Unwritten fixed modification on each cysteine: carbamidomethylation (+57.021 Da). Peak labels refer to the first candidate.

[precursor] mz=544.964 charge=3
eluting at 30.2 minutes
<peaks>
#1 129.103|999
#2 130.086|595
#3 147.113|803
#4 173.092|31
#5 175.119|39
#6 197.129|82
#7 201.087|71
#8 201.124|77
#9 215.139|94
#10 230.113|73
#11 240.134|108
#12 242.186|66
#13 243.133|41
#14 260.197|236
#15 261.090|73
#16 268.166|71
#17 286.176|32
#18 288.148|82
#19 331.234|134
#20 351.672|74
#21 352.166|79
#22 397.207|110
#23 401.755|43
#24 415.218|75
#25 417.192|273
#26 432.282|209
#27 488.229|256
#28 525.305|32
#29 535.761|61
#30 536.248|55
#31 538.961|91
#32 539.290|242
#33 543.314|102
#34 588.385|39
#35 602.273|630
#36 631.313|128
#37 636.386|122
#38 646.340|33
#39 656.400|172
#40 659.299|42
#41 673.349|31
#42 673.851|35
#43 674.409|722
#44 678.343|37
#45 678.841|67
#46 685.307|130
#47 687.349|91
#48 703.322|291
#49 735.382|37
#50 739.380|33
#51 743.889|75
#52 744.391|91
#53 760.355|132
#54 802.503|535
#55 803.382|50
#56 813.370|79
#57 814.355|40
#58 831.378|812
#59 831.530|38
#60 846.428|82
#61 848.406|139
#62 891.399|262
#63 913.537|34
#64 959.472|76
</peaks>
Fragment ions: [(129.10, "y(1)-H2O"), (130.09, "y(1)-NH3"), (147.11, "y(1)"), (173.09, "internal-TA"), (197.13, "internal-IT-H2O"), (201.09, "internal-EA"), (215.14, "internal-IT"), (230.11, "internal-TQ"), (242.19, "y(2)-H2O"), (243.13, "internal-EI"), (260.20, "y(2)"), (261.09, "internal-ME"), (268.17, "internal-ITA-H2O"), (286.18, "internal-ITA"), (288.15, "b(2)"), (331.23, "y(3)"), (352.17, "b(6)++"), (401.76, "y(7)++"), (415.22, "internal-EITA"), (417.19, "b(3)"), (432.28, "y(4)"), (488.23, "b(4)"), (535.76, "b(9)-H2O++"), (536.25, "b(9)-NH3++"), (538.96, "precursor-H2O+++"), (539.29, "precursor-NH3+++"), (602.27, "b(5)"), (656.40, "y(6)-H2O"), (674.41, "y(6)"), (678.34, "b(12)-H2O++"), (685.31, "b(6)-H2O"), (687.35, "b(12)++"), (703.32, "b(6)"), (735.38, "b(13)-NH3++"), (743.89, "b(13)++"), (744.39, "b(13)++ isotope"), (802.50, "y(7)"), (803.38, "a(7)"), (813.37, "b(7)-H2O"), (814.36, "b(7)-NH3"), (831.38, "b(7)"), (913.54, "y(8)-NH3"), (959.47, "b(8)")]
Putative peptide: RMEANTQKEITALK [99%]
Modified residues: none
Chemical formula: C68H121N21O23S
Matched intensity: 84%

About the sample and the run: Organism(s): Homo sapiens. The proteins underwent trypsin digestion. Tandem mass spectra were obtained by HCD.